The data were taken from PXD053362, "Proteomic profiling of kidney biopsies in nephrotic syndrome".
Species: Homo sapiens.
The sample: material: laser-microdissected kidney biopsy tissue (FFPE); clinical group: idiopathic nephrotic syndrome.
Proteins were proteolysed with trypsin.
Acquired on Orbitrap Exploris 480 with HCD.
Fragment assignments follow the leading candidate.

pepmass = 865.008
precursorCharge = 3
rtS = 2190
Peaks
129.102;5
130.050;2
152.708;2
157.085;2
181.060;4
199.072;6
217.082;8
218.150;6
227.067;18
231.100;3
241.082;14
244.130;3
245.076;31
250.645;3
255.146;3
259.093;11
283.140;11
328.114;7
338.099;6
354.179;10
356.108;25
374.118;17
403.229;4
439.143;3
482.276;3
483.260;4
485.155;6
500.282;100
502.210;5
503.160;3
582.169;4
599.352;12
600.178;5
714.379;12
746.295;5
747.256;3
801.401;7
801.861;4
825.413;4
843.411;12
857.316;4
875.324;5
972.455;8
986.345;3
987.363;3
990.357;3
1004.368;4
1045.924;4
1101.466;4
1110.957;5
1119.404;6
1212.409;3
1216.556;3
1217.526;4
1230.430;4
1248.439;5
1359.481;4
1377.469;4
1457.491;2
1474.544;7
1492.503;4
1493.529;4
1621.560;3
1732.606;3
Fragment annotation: y2+ (218.150), y4+ (403.229), y5+ (500.282), y5++ (250.645), y6+ (599.352), y7+ (714.379), y8+ (843.411), y9+ (972.455), y14++ (801.861), y18++ (1045.924), b2+ (245.076), b3+ (374.118), b4+ (503.160), b9+ (1119.404), b10+ (1248.439), b11+ (1377.469), b12+ (1492.503), b13+ (1621.560), y1-H2O+ (129.102), y5-NH3+ (483.260), y8-H2O+ (825.413), b2-H2O+ (227.067), b3-H2O+ (356.108), b4-H2O+ (485.155), b5-H2O+ (600.178), b10-H2O+ (1230.430), b11-H2O+ (1359.481), b14-H2O+ (1732.606), a2+ (217.082), int(EE-H2O) (241.082), int(DK) (244.130), int(EE) (259.093), int(PGQ) (283.140), int(PGQA) (354.179)
Proposed peptide: EDEEDEEDKEEDEEEDVPGQAK
Estimated probability: 0.99
Modified residues: none; Chemical formula: C102H153N25O54; Calculated mass: 2591.9995 Da; Bonds covered: 15 of 21; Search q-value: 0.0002; Observed mass: 2592.002 Da; Termini: one end was not made by the enzyme; Order not fixed by the main ion series: E1-D2, D5-D8, G19-Q20, A21-K22